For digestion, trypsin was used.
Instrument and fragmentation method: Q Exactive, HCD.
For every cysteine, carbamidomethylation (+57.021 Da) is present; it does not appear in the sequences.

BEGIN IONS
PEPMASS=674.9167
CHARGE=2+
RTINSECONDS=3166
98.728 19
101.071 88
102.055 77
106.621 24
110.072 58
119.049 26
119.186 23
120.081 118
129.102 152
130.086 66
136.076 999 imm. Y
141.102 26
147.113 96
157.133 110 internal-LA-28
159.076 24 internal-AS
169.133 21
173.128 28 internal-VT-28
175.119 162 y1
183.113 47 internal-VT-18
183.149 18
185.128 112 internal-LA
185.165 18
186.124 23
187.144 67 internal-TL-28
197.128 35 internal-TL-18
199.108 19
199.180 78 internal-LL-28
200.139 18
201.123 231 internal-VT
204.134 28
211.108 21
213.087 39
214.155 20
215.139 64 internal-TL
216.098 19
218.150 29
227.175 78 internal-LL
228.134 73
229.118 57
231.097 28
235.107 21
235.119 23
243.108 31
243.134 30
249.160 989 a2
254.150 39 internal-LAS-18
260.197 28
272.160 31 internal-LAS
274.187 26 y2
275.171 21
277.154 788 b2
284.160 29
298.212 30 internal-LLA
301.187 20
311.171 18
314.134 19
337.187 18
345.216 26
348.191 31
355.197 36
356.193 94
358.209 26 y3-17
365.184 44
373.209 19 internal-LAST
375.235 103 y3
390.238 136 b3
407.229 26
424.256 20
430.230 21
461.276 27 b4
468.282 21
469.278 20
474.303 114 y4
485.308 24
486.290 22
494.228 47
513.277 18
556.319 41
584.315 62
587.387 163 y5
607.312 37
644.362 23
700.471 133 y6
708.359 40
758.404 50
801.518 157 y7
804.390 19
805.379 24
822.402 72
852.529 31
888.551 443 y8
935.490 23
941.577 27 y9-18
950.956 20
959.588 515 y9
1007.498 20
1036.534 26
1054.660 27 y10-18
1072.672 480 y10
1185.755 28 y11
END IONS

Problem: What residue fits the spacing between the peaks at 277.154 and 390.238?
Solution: The difference is 113.084, which corresponds to leucine or isoleucine (L/I), residue mass 113.084.

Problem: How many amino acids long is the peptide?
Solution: Length: 12 residues.

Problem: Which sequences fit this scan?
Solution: YLLASTLLVTVR, probability 99%

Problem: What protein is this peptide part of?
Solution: Phenylalanine and histidine ammonia-lyase (COPRO5265_0906, B5Y8Z0, Coprothermobacter proteolyticus), residues 421 to 432.

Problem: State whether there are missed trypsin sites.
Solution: Zero missed sites.

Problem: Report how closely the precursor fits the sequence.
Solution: We calculate m/z 674.9136, so the error is +4.6 ppm.